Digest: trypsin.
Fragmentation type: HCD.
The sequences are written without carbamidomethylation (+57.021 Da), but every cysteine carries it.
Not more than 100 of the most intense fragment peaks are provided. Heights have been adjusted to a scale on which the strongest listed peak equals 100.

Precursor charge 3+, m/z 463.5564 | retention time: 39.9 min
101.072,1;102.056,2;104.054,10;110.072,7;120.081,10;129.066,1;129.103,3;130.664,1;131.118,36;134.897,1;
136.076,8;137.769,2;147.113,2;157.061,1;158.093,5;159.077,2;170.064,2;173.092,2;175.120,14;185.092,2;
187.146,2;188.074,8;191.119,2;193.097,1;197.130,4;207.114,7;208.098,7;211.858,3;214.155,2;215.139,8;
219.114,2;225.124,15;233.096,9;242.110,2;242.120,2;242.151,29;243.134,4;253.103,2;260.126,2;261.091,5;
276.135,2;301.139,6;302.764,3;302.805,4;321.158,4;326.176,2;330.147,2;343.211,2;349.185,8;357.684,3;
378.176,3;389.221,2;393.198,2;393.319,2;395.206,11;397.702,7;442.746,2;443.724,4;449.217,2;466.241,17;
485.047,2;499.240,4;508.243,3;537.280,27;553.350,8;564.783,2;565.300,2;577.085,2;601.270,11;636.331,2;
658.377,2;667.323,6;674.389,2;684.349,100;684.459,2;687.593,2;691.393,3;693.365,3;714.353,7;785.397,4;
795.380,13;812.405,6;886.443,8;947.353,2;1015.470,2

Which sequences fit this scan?
MELETALHDSSR (very high, 99%)

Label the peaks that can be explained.
102.06 is immonium E | 104.05 is immonium M | 110.07 is immonium H | 158.09 is y1-NH3 | 175.12 is y1 | 233.10 is a2 | 261.09 is b2 | 301.14 is y5^2 | 349.19 is y3 | 357.68 is y6^2 | 393.20 is y7^2 | 443.72 is y8^2 | 499.24 is y9-H2O^2 | 508.24 is y9^2 | 564.78 is y10^2 | 601.27 is y5 | 714.35 is y6 | 785.40 is y7 | 886.44 is y8 | 1015.47 is y9
Another precursor seems to contribute: LQFAAGYR (2+), giving 242.15 is b2 | 389.22 is b3 | 395.21 is y3 | 466.24 is y4 | 537.28 is y5 | 684.35 is y6 | 812.41 is y7